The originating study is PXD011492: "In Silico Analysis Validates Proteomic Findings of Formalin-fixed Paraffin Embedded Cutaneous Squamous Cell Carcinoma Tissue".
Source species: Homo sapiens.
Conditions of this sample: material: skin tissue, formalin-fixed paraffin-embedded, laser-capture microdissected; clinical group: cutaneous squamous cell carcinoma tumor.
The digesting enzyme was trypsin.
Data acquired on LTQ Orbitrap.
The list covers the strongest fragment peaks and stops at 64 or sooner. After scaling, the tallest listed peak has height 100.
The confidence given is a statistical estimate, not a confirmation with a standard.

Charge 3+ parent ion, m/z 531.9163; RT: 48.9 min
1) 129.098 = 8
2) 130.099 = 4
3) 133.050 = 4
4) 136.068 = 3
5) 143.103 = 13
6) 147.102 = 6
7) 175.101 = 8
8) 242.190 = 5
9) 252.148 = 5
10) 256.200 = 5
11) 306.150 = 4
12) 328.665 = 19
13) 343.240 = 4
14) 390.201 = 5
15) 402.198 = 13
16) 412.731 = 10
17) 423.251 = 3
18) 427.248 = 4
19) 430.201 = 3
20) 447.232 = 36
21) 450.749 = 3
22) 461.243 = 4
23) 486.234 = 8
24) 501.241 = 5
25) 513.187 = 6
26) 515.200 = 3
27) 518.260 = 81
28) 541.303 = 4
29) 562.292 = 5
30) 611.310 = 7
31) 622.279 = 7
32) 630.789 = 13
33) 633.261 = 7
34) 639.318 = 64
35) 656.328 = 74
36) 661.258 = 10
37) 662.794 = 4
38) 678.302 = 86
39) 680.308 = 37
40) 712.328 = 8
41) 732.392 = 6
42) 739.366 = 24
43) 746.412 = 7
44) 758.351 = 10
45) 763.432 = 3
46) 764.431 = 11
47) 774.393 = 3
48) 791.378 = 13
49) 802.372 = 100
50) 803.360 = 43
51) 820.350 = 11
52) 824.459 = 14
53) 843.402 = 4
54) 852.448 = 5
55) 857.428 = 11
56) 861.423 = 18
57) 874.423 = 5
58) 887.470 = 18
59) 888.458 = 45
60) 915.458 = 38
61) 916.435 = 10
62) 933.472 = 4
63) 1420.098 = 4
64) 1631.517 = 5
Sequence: [Carbamidomethyl]-IVRDDM[Oxidation]LC[Carbamidomethyl]AGNTR
Confidence: 0.85
PTMs: carbamidomethylation on the N-terminus, oxidation on M6 and carbamidomethylation on C8; Calculated monoisotopic mass: 1592.7399 Da; Bond coverage: 9 of 12; Precursor neutral mass: 1592.727 Da; Order taken from the database: R3-D4, N11-R13
Labelled peaks: [(390.201, "y3"), (447.232, "y4"), (518.260, "y5"), (678.302, "y6"), (791.378, "y7"), (662.794, "y11^2+"), (712.328, "y12^2+"), (541.303, "b4"), (656.328, "b5"), (328.665, "b5^2+"), (803.360, "b6"), (916.435, "b7"), (430.201, "y4-NH3"), (501.241, "y5-NH3"), (661.258, "y6-NH3"), (630.789, "y11-CH4SO^2+"), (639.318, "b5-NH3"), (739.366, "b6-CH4SO"), (852.448, "b7-CH4SO"), (242.190, "a2"), (888.458, "a7")]